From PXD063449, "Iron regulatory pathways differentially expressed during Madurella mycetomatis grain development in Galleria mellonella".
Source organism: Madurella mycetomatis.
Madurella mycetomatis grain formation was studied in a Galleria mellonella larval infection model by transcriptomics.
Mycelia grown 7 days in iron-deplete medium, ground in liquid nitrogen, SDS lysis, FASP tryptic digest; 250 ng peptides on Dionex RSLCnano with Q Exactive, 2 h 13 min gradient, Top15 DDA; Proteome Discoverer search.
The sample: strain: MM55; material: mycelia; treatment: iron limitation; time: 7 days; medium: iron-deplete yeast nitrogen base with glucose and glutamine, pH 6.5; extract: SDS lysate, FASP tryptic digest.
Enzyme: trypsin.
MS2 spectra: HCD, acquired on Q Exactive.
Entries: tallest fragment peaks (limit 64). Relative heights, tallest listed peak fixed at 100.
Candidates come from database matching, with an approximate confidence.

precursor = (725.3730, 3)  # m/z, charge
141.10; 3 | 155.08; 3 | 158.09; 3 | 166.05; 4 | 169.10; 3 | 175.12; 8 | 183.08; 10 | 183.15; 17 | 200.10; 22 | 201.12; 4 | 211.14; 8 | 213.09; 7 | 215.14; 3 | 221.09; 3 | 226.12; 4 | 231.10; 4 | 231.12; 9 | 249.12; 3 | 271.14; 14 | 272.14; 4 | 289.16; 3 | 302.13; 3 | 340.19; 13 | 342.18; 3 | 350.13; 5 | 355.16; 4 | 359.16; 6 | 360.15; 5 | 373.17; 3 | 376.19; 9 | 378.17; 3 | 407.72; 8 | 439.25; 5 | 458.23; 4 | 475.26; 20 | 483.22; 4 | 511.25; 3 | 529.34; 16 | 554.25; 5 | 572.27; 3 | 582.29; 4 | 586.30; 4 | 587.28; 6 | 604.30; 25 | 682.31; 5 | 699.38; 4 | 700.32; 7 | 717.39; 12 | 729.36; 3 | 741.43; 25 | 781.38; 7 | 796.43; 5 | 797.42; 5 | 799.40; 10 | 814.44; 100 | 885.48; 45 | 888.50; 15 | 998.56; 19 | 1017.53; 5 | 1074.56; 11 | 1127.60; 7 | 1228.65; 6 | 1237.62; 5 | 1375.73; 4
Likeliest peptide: AQAATEAGVFTEIAPIEVSGGR, 0.99
Modifications: none
Molecular formula: C94H152N26O33
Theoretical neutral mass: 2173.1015 Da
Matched intensity: 78%
Bonds covered: 17 of 21
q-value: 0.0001
Protein: acetyl-CoA C-acetyltransferase (MMYC01_206671, A0A175VQU5)
Taxon: Madurella mycetomatis
Neutral mass: 2173.097 Da
Order not shown by the fragments: A1-Q2, T5-E6, A7-G8
Annotation: y1 175.12 | y3 289.16 | y4 376.19 | y5 475.26 | y6 604.30 | y7 717.39 | y8 814.44 | y8++ 407.72 | y9 885.48 | y10 998.56 | y11 1127.60 | y12 1228.65 | y13 1375.73 | b2 200.10 | b3 271.14 | b4 342.18 | b6 572.27 | b8 700.32 | b9 799.40 | y1-NH3 158.09 | y4-NH3 359.16 | y5-NH3 458.23 | y6-H2O 586.30 | y6-NH3 587.28 | y7-H2O 699.38 | y8-H2O 796.43 | y8-NH3 797.42 | b2-NH3 183.08 | b6-H2O 554.25 | b8-H2O 682.31 | b9-H2O 781.38 | int. AP-CO 141.10 | int. AP 169.10 | int. PI-CO 183.15 | int. PI 211.14 | int. TE-H2O 213.09 | int. TE 231.10 | int. FT 249.12 | int. ATE 302.13 | int. PIE 340.19 | int. FTE-H2O 360.15 | int. AATE 373.17 | int. FTE 378.17 | int. PIEV 439.25